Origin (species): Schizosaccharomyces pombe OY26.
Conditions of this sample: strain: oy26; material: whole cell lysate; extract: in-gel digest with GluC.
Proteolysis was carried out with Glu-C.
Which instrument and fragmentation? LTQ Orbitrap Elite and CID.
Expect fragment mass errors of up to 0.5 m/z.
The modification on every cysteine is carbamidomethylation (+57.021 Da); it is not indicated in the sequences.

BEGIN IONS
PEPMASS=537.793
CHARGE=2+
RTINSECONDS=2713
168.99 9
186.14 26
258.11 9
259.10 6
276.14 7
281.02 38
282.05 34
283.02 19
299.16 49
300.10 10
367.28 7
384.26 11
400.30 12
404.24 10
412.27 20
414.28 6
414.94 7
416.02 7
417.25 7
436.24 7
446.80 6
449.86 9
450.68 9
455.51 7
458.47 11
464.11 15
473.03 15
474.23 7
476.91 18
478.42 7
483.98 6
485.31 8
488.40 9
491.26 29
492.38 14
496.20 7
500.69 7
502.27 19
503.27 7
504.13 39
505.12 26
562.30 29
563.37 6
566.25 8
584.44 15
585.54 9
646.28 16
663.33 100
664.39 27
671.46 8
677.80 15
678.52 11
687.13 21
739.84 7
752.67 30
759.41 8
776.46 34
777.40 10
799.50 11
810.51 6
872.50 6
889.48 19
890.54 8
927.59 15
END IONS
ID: GQLITASKQE
Est. probability: 99%
Modified residues: none
Elemental formula: C45H79N13O17
Monoisotopic mass: 1073.5717 Da
Bond coverage: 8 of 9
From protein: SDO1-like protein C21C3.19 (SPBC21C3.19, Q9P7K6)
Protein positions: 61-70
Protein's organism: Schizosaccharomyces pombe
Observed mass: 1073.571 Da
Residues the ladder does not order: G1-Q2
Labelled peaks: 168.99 b2-17, 186.14 b2, 258.11 y2-18, 276.14 y2, 299.16 b3, 384.26 a4, 404.24 y3, 412.27 b4, 436.24 y8-18(2+), 485.31 a5, 491.26 y4, 496.20 b5-17, 562.30 y5, 563.37 y5 iso1, 566.25 b6-18, 584.44 b6, 646.28 y6-17, 663.33 y6, 664.39 y6 iso1, 671.46 b7, 759.41 y7-17, 776.46 y7, 777.40 y7 iso1, 799.50 b8, 872.50 y8-17, 889.48 y8, 890.54 y8 iso1, 927.59 b9